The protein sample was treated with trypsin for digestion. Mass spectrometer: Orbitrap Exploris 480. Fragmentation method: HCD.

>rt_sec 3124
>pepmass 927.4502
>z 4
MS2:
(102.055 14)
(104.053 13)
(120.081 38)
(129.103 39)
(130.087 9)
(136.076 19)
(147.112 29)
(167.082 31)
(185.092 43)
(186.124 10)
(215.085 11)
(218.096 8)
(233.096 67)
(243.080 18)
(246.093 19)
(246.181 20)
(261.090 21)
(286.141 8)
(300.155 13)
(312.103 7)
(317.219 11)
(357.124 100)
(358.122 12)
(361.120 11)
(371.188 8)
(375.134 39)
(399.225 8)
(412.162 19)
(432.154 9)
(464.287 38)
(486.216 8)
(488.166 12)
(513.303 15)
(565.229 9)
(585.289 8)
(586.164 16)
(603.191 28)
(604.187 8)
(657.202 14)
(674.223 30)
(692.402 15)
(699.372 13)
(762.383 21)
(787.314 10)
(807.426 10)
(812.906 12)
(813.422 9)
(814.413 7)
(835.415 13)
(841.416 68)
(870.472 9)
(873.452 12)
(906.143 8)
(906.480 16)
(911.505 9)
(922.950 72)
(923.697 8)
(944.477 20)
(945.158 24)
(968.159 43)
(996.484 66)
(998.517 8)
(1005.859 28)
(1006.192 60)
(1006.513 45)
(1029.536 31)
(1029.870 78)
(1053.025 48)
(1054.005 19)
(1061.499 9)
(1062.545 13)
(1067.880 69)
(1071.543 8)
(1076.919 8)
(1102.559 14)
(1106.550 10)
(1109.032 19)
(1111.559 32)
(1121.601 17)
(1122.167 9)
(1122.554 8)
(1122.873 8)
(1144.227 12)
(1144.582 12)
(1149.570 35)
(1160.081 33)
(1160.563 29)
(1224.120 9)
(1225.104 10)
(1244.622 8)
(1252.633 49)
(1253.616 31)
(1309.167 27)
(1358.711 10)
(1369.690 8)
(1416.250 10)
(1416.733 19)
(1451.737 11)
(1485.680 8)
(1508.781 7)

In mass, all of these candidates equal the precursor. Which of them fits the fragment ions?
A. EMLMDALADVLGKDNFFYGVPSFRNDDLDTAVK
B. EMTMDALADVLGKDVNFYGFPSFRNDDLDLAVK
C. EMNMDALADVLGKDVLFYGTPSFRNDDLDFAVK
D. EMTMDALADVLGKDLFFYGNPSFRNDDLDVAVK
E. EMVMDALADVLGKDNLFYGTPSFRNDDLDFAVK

C; EMNMDALADVLGKDVLFYGTPSFRNDDLDFAVK. A count of matched b and y ions gives 9 for A, 6 for B, 30 for C, 7 for D and 14 for E.

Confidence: near certain, 99%
Peak labels:
147.112  y1
246.181  y2
317.219  y3
464.287  y4
692.402  y6
807.426  y7
762.383  y13^2+
812.906  y14^2+
841.416  y15^2+
922.950  y16^2+
996.484  y17^2+
1053.025  y18^2+
1102.559  y19^2+
1160.081  y20^2+
1224.120  y21^2+
1252.633  y22^2+
835.415  y22^3+
1309.167  y23^2+
1358.711  y24^2+
906.143  y24^3+
944.477  y25^3+
1451.737  y26^2+
968.159  y26^3+
1005.859  y27^3+
1029.536  y28^3+
1067.880  y29^3+
1111.559  y30^3+
1149.570  y31^3+
261.090  b2
375.134  b3
129.103  y1-18
130.087  y1-17
243.080  b2-18
357.124  b3-18
488.166  b4-18
603.191  b5-18
674.223  b6-18
787.314  b7-18
1485.680  b14-18
102.055  a1
233.096  a2
167.082  int(PS-18)
185.092  int(PS)
186.124  int(GK)
218.096  int(MN-28)
246.093  int(MN)
286.141  int(ADV)
300.155  int(DAL)
361.120  int(NMD)
399.225  int(LADV)
432.154  int(NMDA)
104.053  imm. M
120.081  imm. F
136.076  imm. Y
906.480  y24^3+ isotope
1006.192  y27^3+ isotope
1029.870  y28^3+ isotope